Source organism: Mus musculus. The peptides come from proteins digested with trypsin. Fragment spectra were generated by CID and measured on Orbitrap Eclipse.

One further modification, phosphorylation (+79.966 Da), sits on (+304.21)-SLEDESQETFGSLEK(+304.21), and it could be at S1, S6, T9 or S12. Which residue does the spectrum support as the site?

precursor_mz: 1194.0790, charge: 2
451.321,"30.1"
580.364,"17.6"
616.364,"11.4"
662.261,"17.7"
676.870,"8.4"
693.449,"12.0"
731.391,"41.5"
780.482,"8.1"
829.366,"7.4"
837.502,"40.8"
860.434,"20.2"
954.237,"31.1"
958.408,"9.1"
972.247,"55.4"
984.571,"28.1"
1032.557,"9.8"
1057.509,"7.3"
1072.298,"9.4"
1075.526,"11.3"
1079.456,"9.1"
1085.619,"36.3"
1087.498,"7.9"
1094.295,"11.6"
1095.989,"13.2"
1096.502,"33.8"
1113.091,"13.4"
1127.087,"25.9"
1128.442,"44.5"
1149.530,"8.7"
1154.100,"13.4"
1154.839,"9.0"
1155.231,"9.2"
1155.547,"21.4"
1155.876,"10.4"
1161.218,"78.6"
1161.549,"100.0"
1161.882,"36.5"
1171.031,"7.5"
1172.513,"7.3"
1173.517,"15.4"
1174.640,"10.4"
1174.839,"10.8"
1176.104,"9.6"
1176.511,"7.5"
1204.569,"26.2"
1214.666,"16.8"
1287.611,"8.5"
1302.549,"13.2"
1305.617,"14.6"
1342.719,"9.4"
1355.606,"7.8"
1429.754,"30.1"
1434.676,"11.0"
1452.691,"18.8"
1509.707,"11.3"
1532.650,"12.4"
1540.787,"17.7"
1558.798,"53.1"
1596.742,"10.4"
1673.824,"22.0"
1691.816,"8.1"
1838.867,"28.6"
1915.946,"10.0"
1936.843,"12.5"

Assigned site S1: (+304.21)-S(+79.97)LEDESQETFGSLEK(+304.21). The signal assigned to y10+ at 1429.754, y11+ at 1558.798 and y12+ at 1673.824 is compatible with S1 and not with S6. Localization to S1 is in line with y7+ at 1085.619, y10+ at 1429.754 and y11+ at 1558.798; localization to T9 is not. Fits S1, not S12: y5+ at 837.502, y7+ at 1085.619 and y11+ at 1558.798.

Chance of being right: 99%
Assignments:
y11+ 1558.80
b4-H3PO4+ 731.39
y5+ 837.50
y7+ 1085.62
y1+ 451.32
y10+ 1429.75
b14-H3PO4+ 1838.87
y6+ 984.57
b8-H3PO4+ 1204.57
y12+ 1673.82
b5-H3PO4+ 860.43
b10-H3PO4+ 1452.69
y11-H2O+ 1540.79
y2+ 580.36
y8+ 1214.67
b9-H3PO4+ 1305.62
b8+ 1302.55
b14+ 1936.84
b10-H2O+ 1532.65
y3+ 693.45
b3-H3PO4+ 616.36
b11-H3PO4+ 1509.71
b7-H3PO4+ 1075.53
b12-H3PO4+ 1596.74
y14+ 1915.95
y9+ 1342.72
b5+ 958.41
y4+ 780.48
b4+ 829.37